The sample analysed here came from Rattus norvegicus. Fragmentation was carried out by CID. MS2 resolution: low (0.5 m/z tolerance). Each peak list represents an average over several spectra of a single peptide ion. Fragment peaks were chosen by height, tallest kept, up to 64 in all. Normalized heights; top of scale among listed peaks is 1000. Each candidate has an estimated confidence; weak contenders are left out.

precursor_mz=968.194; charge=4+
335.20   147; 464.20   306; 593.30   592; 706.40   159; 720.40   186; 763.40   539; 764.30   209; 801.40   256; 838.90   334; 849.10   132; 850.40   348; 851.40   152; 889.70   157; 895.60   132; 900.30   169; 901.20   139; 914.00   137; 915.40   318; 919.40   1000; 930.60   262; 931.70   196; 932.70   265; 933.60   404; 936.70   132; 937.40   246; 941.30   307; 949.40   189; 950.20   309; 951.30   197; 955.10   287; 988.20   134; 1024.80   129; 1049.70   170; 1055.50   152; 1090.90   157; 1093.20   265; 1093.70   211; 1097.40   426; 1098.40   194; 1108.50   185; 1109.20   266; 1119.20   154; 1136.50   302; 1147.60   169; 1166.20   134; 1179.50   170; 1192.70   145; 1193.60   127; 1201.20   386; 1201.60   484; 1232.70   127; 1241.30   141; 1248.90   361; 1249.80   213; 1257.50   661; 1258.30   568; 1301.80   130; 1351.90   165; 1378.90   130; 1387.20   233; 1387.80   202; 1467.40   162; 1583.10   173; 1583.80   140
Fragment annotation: y_2 at 335.20, y_3 at 464.20, y_4 at 593.30, y_5 at 706.40, b_12^2+ at 720.40, y_6 at 763.40, y_6 isotope at 764.30, b_14^2+ at 849.10, y_7 at 850.40, y_7 isotope at 851.40, b_7 at 900.30, y_8-H2O at 919.40, b_15^2+ at 930.60, y_8 at 937.40, y_17^2+ at 949.40, y_9 at 1097.40, y_9 isotope at 1098.40, b_18^2+ at 1108.50, y_29^3+ at 1119.20, b_20^2+ at 1201.20, b_21^2+ at 1257.50, b_23^2+ at 1351.90, b_24^2+ at 1387.20, b_25^2+ at 1467.40, b_28^2+ at 1583.10
Rank 1: TNNWLDRPPTLMEQYNEINAISTAC(cam)SSGLEEC(cam)R 99%
Calculated mass: 3868.7455 Da | Explained intensity: 46% | Taxon: Rattus norvegicus | Stretches of unproven order: T1-W4, L5-R7, P8-M12, E13-Q14, E17-I18, N19-A20, S22-T23, C32-R33